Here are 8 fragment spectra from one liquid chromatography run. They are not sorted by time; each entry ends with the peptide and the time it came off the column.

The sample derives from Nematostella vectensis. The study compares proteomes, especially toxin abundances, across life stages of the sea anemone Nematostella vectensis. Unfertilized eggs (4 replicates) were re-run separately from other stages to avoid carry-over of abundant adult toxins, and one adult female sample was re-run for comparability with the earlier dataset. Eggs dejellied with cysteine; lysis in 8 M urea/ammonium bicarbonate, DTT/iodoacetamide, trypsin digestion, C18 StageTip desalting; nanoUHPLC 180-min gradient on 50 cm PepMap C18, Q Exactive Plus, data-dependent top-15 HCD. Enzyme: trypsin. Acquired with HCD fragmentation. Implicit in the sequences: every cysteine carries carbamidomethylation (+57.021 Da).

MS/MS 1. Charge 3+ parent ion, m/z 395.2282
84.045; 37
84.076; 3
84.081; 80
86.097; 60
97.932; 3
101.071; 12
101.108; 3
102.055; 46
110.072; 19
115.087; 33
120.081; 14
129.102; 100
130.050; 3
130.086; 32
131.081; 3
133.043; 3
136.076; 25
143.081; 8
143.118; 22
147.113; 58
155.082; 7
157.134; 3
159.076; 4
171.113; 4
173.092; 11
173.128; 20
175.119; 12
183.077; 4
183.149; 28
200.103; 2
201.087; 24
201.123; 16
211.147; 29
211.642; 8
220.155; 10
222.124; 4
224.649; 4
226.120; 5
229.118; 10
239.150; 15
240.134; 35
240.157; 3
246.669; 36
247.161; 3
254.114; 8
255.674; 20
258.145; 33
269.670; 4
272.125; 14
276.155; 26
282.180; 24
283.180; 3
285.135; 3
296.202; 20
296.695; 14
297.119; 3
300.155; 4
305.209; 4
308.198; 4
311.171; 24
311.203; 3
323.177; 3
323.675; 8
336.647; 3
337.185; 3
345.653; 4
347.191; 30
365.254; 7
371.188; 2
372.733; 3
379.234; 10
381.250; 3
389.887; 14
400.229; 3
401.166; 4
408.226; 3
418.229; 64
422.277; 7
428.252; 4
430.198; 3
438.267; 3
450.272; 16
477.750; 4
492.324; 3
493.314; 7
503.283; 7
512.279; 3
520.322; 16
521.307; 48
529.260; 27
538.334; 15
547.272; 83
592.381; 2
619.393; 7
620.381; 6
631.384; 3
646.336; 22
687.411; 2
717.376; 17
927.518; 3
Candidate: QKPIAVEAAEK (0.99)
Peak annotations: 84.05 (E-H2O immonium) | 84.08 (K-NH3 immonium) | 86.10 (L/I immonium) | 101.07 (a1) | 101.11 (K immonium) | 102.06 (E immonium) | 115.09 (int. AA-CO) | 120.08 (b2-H2O++) | 129.10 (y1-H2O) | 130.09 (y1-NH3) | 143.08 (int. AA) | 143.12 (int. AV-CO) | 147.11 (y1) | 171.11 (int. AV) | 173.09 (int. EA-CO) | 183.08 (int. EA-H2O) | 201.09 (int. EA) | 201.12 (int. VE-CO) | 229.12 (int. VE) | 239.15 (b2-H2O) | 240.13 (b2-NH3) | 254.11 (int. EAA-H2O) | 258.15 (y2-H2O) | 269.67 (b5++) | 272.13 (int. EAA) | 276.16 (y2) | 282.18 (int. PIA) | 300.16 (int. AVE) | 323.68 (y6++) | 337.19 (b3-NH3) | 347.19 (y3) | 381.25 (int. PIAV) | 401.17 (int. EAAE) | 418.23 (y4) | 450.27 (b4-NH3) | 520.32 (b5-H2O) | 521.31 (b5-NH3) | 529.26 (y5-H2O) | 538.33 (b5) | 547.27 (y5) | 619.39 (b6-H2O) | 620.38 (b6-NH3) | 646.34 (y6) | 717.38 (y7) | 927.52 (y9)
Eluted at 46.7 min

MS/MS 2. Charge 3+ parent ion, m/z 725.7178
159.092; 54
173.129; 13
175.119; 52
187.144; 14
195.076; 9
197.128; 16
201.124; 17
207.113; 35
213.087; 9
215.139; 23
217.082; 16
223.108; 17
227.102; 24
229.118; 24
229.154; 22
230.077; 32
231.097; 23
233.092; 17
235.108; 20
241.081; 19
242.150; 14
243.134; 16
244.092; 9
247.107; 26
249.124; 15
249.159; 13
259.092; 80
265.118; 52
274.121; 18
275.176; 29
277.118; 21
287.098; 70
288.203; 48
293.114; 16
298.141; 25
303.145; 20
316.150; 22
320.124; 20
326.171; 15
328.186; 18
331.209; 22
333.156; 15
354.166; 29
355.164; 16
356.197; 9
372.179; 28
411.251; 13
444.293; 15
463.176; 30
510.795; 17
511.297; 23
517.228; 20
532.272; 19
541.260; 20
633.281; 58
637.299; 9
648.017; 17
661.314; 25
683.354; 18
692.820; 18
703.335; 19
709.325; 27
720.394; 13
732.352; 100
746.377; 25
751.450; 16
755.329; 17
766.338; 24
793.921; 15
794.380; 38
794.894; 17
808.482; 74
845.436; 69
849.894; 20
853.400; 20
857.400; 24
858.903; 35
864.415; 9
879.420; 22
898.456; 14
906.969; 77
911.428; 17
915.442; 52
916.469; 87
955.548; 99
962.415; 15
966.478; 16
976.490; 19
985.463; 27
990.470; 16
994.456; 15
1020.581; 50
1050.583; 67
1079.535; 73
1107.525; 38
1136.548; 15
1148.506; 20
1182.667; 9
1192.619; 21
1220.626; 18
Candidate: SFKPEFGAENIFGGHLLGVR (0.99)
Peak annotations: 175.12 (y1) | 207.11 (a2) | 235.11 (b2) | 331.21 (y3) | 444.29 (y4) | 683.35 (y13-NH3++) | 720.39 (y14++) | 732.35 (b14-H2O++) | 751.45 (y7) | 793.92 (y15++) | 808.48 (y8) | 864.42 (b8) | 898.46 (y17-NH3++) | 906.97 (y17++) | 955.55 (y9) | 1107.53 (b10) | 1182.67 (y11)
Eluted at 103.3 min

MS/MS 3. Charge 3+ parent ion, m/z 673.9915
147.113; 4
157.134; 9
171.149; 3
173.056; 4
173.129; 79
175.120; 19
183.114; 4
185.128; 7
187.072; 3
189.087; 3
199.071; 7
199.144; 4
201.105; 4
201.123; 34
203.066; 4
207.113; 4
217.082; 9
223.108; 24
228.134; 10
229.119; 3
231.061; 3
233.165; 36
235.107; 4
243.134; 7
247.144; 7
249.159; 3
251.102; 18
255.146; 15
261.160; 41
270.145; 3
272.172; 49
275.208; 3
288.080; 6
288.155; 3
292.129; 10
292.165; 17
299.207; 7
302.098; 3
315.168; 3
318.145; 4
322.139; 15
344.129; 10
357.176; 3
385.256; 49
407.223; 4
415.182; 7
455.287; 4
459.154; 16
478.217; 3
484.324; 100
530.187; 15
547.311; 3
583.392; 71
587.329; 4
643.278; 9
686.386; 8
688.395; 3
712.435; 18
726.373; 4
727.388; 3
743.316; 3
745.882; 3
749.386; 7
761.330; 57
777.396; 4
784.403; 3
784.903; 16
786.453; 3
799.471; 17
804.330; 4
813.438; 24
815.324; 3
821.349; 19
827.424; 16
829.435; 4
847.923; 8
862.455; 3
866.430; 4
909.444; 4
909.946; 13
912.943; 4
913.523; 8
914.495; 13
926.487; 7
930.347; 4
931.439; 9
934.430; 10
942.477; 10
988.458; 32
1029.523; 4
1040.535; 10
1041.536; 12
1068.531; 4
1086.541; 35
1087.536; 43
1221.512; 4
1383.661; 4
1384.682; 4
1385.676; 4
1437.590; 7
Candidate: YKPMDDAIGDDSEVVIPR (0.90)
Peak annotations: 175.12 (y1) | 255.15 (y2-NH3) | 272.17 (y2) | 288.08 (int. GDD) | 292.17 (b2) | 302.10 (int. DDA) | 318.15 (b5++) | 344.13 (int. PMD) | 357.18 (int. DAIG) | 385.26 (y3) | 415.18 (int. DDAI) | 459.15 (int. PMDD) | 484.32 (y4) | 583.39 (y5) | 643.28 (int. PMDDAI) | 712.44 (y6) | 799.47 (y7) | 804.33 (b7-NH3) | 821.35 (b7) | 914.50 (y8) | 934.43 (b8) | 1029.52 (y9) | 1068.53 (y10-H2O) | 1086.54 (y10) | 1087.54 (y10 isotope) | 1221.51 (b11) | 1385.68 (y13) | 1437.59 (b13)
Likely interfering peptide: SLSYALDDLNVTSNSYKK/3 at m/z 673.34, with 147.11 (y1) | 201.12 (b2) | 275.21 (y2) | 288.16 (b3) | 726.37 (y6) | 827.42 (y7) | 926.49 (y8) | 1040.54 (y9)
Eluted at 83.6 min

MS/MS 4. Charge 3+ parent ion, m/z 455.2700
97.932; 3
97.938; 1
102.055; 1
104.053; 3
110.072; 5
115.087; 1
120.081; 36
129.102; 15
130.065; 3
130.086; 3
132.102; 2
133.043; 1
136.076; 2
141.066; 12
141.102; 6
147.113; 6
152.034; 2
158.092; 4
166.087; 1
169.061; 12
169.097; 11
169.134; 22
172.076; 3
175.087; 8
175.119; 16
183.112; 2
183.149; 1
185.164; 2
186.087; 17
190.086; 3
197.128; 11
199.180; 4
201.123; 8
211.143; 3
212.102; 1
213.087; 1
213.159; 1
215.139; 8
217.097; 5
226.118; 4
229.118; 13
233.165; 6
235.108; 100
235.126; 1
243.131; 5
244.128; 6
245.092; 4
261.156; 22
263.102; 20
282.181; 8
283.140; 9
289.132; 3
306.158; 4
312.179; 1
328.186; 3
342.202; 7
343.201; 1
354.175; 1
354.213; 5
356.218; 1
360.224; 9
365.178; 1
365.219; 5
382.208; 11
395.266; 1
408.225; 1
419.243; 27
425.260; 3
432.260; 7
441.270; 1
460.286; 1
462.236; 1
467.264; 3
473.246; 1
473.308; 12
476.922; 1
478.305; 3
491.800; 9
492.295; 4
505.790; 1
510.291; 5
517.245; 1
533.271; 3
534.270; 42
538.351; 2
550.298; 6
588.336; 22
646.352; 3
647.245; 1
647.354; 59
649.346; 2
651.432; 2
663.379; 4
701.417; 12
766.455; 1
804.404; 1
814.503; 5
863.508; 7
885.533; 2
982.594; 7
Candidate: ANPVPALLDLVNK (0.99)
Peak annotations: 129.10 (y1-H2O) | 130.09 (y1-NH3) | 147.11 (y1) | 158.09 (a2) | 169.06 (b2-NH3) | 186.09 (b2) | 244.13 (y2-NH3) | 261.16 (y2) | 282.18 (int. PAL) | 283.14 (b3) | 328.19 (int. DLV) | 342.20 (int. LLD) | 343.20 (y3-NH3) | 354.21 (a4) | 360.22 (y3) | 365.18 (b4-NH3) | 365.22 (int. PVPA) | 382.21 (b4) | 395.27 (int. PALL) | 408.23 (int. NPVP) | 441.27 (int. LDLV) | 462.24 (b5-NH3) | 473.31 (y4) | 478.31 (int. PVPAL) | 491.80 (y9++) | 510.29 (int. PALLD) | 533.27 (b6-NH3) | 550.30 (b6) | 588.34 (y5) | 646.35 (b7-NH3) | 663.38 (b7) | 701.42 (y6) | 814.50 (y7) | 885.53 (y8) | 982.59 (y9)
Eluted at 114.1 min

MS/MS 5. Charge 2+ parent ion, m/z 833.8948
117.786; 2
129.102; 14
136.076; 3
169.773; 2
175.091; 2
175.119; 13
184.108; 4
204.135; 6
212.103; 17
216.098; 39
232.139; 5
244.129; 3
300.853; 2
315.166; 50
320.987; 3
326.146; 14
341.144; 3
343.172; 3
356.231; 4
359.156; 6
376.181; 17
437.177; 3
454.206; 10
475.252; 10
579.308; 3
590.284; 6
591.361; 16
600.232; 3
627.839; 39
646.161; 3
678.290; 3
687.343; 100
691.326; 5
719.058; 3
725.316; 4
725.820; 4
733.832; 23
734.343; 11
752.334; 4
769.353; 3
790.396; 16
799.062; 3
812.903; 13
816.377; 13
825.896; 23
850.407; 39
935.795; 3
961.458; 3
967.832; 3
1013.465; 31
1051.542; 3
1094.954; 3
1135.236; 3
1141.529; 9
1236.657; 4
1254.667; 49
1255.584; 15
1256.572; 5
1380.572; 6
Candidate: LSPNNQYYPGTQER (0.99)
Peak annotations: 136.08 (Y immonium) | 175.12 (y1) | 326.15 (int. PNN) | 341.14 (int. TQE-H2O) | 359.16 (int. TQE) | 454.21 (int. PNNQ) | 590.28 (y5) | 687.34 (y6) | 725.32 (y12-NH3++) | 725.82 (y12-NH3++ isotope) | 733.83 (y12++) | 850.41 (y7) | 1013.47 (y8) | 1141.53 (y9) | 1255.58 (y10)
Eluted at 55.8 min

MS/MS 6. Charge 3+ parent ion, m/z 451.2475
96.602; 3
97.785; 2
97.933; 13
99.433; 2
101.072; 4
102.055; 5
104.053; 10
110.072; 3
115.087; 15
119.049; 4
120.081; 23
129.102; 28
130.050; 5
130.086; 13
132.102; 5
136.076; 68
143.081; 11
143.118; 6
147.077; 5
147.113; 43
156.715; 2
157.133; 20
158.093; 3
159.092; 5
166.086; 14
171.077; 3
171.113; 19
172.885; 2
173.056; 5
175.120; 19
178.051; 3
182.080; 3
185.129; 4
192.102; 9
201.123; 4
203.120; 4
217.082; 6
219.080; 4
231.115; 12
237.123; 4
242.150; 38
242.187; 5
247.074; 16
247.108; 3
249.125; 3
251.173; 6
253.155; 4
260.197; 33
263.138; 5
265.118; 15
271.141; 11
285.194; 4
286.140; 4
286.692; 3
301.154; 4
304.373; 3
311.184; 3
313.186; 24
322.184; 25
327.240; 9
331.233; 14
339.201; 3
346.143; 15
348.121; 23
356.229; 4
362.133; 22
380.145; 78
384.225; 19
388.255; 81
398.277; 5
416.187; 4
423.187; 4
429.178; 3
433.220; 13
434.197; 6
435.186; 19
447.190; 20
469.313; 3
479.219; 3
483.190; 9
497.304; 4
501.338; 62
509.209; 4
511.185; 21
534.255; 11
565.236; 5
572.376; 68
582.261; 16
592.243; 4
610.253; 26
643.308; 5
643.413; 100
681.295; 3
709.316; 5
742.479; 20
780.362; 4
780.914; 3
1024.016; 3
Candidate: YTDMVVAAIGALK (0.99)
Peak annotations: 104.05 (M immonium) | 115.09 (int. AA-CO) | 129.10 (y1-H2O) | 130.09 (y1-NH3) | 136.08 (Y immonium) | 143.08 (int. AA) | 143.12 (int. VA-CO) | 147.11 (y1) | 157.13 (int. AI-CO) | 171.11 (int. VA) | 185.13 (int. AI) | 203.12 (int. MV-CO) | 217.08 (int. TD) | 219.08 (int. DM-CO) | 231.12 (int. MV) | 237.12 (a2) | 242.15 (int. VAA) | 242.19 (y2-H2O) | 247.07 (int. DM) | 247.11 (b2-H2O) | 251.17 (y5++) | 260.20 (y2) | 265.12 (b2) | 286.69 (y6++) | 313.19 (int. AAIG) | 331.23 (y3) | 346.14 (int. DMV) | 348.12 (int. TDM) | 362.13 (b3-H2O) | 380.15 (b3) | 388.26 (y4) | 447.19 (int. TDMV) | 483.19 (a4) | 501.34 (y5) | 511.19 (b4) | 572.38 (y6) | 582.26 (a5) | 592.24 (b5-H2O) | 610.25 (b5) | 643.41 (y7) | 709.32 (b6) | 742.48 (y8) | 780.36 (b7)
Eluted at 111.7 min

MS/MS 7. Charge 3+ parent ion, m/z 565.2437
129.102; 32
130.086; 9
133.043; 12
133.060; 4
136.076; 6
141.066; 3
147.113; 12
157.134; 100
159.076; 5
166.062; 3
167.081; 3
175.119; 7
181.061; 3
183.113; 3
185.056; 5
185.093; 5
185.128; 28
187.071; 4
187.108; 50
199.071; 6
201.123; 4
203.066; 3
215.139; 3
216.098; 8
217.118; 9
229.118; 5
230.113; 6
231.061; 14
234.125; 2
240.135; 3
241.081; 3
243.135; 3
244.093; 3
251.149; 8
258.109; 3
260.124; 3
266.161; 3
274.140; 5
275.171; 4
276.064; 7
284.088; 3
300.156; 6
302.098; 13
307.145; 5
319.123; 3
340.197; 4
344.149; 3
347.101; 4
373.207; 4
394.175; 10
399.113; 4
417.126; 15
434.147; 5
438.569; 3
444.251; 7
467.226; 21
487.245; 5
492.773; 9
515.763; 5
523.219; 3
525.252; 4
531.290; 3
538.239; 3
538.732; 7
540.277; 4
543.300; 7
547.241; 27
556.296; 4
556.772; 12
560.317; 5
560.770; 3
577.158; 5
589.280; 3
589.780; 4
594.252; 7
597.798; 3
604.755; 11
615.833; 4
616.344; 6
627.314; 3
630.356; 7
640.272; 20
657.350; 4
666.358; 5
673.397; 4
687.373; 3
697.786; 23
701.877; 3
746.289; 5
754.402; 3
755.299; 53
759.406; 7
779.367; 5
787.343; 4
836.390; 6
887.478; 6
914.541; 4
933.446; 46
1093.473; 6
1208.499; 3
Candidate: ALDDADCPGGKAESCK (0.99)
Peak annotations: 129.10 (y1-H2O) | 130.09 (y1-NH3) | 133.04 (C(cam) immonium) | 147.11 (y1) | 157.13 (a2) | 159.08 (int. DA-CO) | 185.13 (b2) | 187.07 (int. DA) | 201.12 (int. LD-CO) | 203.07 (int. DD-CO) | 229.12 (int. LD) | 231.06 (int. DD) | 276.06 (int. DC) | 300.16 (b3) | 302.10 (int. DDA) | 307.15 (y2) | 340.20 (int. PGGK) | 347.10 (int. ADC) | 394.18 (y3) | 417.13 (int. DDAD) | 467.23 (y9++) | 523.22 (y4) | 538.24 (y10-H2O++) | 538.73 (y10-NH3++) | 540.28 (int. PGGKAE) | 547.24 (y10++) | 594.25 (y5) | 604.76 (y11++) | 640.27 (y12++) | 697.79 (y13++) | 746.29 (y14-H2O++) | 755.30 (y14++) | 779.37 (y7) | 836.39 (y8) | 933.45 (y9) | 1093.47 (y10) | 1208.50 (y11)
Eluted at 47.0 min

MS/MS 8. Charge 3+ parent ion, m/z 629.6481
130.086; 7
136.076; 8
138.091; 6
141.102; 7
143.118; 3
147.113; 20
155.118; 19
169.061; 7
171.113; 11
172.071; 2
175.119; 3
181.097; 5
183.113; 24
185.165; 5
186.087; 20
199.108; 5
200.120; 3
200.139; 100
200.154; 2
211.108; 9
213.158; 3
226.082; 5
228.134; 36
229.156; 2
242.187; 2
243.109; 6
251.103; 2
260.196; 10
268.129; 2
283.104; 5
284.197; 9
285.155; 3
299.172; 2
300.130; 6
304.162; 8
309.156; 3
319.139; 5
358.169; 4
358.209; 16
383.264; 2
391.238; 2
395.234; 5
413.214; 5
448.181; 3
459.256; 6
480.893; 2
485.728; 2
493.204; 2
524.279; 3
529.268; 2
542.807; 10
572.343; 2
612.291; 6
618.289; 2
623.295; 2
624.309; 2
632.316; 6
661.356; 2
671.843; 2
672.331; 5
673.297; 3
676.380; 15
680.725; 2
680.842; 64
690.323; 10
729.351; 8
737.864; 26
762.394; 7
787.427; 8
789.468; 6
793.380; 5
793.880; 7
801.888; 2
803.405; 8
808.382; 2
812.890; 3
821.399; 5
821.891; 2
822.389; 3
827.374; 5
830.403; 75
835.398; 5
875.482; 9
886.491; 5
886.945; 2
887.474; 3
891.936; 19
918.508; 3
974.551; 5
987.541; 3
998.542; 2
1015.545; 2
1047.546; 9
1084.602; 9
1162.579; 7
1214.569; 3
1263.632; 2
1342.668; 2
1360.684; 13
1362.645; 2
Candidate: NLGQNPTDEEIREMIK (0.99)
Peak annotations: 130.09 (y1-NH3) | 143.12 (int. LG-CO) | 147.11 (y1) | 171.11 (int. LG) | 181.10 (int. PT-H2O) | 186.09 (int. GQ) | 199.11 (int. PT) | 200.14 (a2) | 211.11 (b2-NH3) | 228.13 (b2) | 242.19 (y2-H2O) | 243.11 (int. QN) | 260.20 (y2) | 268.13 (b3-NH3) | 285.16 (b3) | 299.17 (int. LGQ) | 300.13 (int. GQN) | 391.24 (y3) | 395.23 (y6++) | 413.21 (b4) | 524.28 (y8++) | 624.31 (b6) | 632.32 (y10++) | 671.84 (y11-H2O++) | 672.33 (y11-NH3++) | 676.38 (y5) | 680.84 (y11++) | 729.35 (y12-NH3++) | 737.86 (y12++) | 789.47 (y6) | 793.38 (y13-NH3++) | 793.88 (y13-NH3++ isotope) | 801.89 (y13++) | 821.40 (y14-H2O++) | 821.89 (y14-NH3++) | 822.39 (y14-NH3++ isotope) | 830.40 (y14++) | 886.95 (y15++) | 918.51 (y7) | 1047.55 (y8) | 1162.58 (y9) | 1263.63 (y10) | 1342.67 (y11-H2O) | 1360.68 (y11)
Eluted at 80.4 min